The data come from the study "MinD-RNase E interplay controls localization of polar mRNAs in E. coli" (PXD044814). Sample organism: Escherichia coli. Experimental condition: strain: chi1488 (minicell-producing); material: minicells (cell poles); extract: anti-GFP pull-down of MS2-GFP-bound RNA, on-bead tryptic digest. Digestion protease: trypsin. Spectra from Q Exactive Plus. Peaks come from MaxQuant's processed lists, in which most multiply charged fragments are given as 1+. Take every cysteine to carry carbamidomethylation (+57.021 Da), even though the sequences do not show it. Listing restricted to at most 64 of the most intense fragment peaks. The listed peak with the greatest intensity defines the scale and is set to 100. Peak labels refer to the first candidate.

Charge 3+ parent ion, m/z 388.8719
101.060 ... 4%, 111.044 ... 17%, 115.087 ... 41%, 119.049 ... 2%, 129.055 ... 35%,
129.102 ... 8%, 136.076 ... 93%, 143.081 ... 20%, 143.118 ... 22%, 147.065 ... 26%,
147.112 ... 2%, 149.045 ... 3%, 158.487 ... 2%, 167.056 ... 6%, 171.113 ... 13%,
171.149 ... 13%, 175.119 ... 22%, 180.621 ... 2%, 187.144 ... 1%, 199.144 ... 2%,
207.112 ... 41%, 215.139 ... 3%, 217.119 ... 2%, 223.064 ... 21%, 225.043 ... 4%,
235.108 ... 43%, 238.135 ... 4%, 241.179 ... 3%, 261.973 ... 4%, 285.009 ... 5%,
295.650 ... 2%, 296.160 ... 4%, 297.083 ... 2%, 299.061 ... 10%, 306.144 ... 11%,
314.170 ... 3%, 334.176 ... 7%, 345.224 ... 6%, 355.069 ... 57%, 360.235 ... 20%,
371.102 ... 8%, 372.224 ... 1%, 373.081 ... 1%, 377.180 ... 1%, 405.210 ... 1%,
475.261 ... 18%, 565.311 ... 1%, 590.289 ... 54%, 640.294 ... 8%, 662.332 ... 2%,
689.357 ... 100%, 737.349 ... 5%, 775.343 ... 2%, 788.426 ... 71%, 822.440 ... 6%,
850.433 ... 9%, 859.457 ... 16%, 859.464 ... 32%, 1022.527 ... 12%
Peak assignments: 175.12: y1 +R | 360.24: y3 +GK | 180.62: y3^2 | 475.26: y4 +D | 238.14: y4^2 | 590.29: y5 +D | 295.65: y5^2 | 689.36: y6 +V | 788.43: y7 +V | 859.46: y8 +A | 1022.53: y9 +Y | 143.08: b2 +AA | 306.14: b3 +Y | 377.18: b4 +A | 115.09: a2 | 143.12: int(AV-CO) | 171.11: int(AV) | 171.15: int(VV-CO) | 199.14: int(VV) | 207.11: int(AY-CO) | 235.11: int(AY) | 314.17: int(VVD) | 334.18: int(YAV) | 405.21: int(AYAV) | 136.08: imm(Y)
Putative peptide: AAYAVVDDGKR (high)
Modified residues: none | Chemical formula: C50H81N15O17 | Theoretical neutral mass: 1163.5935 Da | Precursor mass error: +0.3 ppm | Share of listed intensity explained: 69% | Bond coverage: 8 of 10 | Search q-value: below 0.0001 | From protein: NADP-dependent malic enzyme (maeB, P76558) | Position in protein: 238-248 | Organism: Escherichia coli | Residues the ladder does not order: G9-K10